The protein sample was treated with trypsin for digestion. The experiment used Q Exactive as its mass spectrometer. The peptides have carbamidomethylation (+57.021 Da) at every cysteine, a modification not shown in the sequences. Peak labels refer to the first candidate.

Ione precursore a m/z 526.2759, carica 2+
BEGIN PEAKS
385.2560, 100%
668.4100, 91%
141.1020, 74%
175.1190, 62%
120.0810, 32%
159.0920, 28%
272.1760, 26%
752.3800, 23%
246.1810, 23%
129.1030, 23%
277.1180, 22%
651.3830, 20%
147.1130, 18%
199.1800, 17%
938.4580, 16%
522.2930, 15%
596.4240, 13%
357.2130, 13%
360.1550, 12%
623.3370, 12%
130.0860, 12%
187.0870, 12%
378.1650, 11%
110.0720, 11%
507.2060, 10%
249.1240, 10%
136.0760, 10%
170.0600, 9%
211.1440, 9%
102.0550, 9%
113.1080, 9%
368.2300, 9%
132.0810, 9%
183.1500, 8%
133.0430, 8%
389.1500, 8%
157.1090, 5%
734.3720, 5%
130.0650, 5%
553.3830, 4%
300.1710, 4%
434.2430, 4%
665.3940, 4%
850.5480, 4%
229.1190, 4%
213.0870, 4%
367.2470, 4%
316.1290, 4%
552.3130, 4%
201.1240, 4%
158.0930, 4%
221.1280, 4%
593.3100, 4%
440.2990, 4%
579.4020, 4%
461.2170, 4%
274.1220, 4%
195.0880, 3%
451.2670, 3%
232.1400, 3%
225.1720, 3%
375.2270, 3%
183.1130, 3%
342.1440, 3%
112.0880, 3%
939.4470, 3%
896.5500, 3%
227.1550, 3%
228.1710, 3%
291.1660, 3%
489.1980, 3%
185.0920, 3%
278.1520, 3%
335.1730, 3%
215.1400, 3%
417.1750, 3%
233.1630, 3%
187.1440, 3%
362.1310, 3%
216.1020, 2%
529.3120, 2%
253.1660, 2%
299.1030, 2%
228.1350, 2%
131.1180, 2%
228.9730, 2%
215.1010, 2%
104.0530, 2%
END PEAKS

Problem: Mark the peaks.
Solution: y1 +K at 147.1130, y2 +V at 246.1810, y3 +E at 375.2270, y4 +F at 522.2930, y5 +T at 623.3370, y6 +E at 752.3800, y7 +W at 938.4580, b2 +IW at 300.1710, y1-H2O at 129.1030, y1-NH3 at 130.0860, y2-H2O at 228.1710, y3-H2O at 357.2130, y6-H2O at 734.3720, y7-NH3^2 at 461.2170, a2 at 272.1760, int(ETF-H2O) at 360.1550, int(ETF) at 378.1650, int(WET) at 417.1750, int(ETFE) at 507.2060, Imm-E at 102.0550, Imm-F at 120.0810, Imm-W at 159.0920

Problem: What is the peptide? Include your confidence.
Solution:
#1 IWETFEVK (prob. 99%)

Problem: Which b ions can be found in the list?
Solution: b2.